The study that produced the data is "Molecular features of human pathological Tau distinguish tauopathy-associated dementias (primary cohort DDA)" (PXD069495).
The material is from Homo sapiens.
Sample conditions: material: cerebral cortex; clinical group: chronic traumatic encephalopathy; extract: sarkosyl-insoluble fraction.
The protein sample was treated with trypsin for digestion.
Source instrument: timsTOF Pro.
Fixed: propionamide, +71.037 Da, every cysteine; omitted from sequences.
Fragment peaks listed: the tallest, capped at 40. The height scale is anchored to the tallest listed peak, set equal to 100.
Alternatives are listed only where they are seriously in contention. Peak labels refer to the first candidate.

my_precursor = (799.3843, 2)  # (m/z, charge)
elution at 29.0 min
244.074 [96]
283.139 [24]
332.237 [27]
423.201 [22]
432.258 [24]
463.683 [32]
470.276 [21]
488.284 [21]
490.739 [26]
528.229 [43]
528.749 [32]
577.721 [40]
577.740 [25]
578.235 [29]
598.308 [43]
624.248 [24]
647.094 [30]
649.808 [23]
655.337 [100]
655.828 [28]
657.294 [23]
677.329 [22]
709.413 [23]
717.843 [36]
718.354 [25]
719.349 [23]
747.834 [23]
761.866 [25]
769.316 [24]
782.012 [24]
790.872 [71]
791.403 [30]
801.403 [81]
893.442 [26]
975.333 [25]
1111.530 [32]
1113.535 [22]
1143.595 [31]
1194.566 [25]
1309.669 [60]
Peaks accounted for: y13+ 1309.669; y13++ 655.337; b5+ 528.229; b11++ 577.721; y12-NH3++ 598.308; p-NH3++ 790.872; internal NPA 283.139
Top hit: CNPAASDHDTAIALK
Match probability: 0.60
Neutral mass: 1596.754 Da